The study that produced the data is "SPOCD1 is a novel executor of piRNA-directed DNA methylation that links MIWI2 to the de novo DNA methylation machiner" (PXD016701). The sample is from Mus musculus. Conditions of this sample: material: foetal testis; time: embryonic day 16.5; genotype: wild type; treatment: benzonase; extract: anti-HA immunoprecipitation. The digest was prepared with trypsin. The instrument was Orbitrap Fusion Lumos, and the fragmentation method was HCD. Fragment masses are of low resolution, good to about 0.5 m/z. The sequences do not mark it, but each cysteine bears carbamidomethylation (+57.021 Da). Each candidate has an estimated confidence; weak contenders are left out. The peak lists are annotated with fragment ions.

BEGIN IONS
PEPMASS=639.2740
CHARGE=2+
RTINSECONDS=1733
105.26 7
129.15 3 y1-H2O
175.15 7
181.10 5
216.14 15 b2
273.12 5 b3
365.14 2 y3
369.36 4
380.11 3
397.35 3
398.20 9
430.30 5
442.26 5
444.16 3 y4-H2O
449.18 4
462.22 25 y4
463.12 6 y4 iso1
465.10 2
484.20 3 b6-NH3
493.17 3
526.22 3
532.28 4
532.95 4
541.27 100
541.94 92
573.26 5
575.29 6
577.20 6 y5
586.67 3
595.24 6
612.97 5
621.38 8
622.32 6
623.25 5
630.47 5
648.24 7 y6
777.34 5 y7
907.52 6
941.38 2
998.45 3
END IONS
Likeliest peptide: SQGGGNEADPM(ox)AK (almost certain)
Elemental formula: C49H80N16O22S | Explained intensity: 20% | Backbone bonds with an ion: 7 of 12 | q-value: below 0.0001 | From protein: SPATS2-like protein (Spats2l, Q91WJ7) | Protein positions: 452-464 | Taxon: Mus musculus | Stretches of unproven order: S1-Q2, G4-N6, M11-K13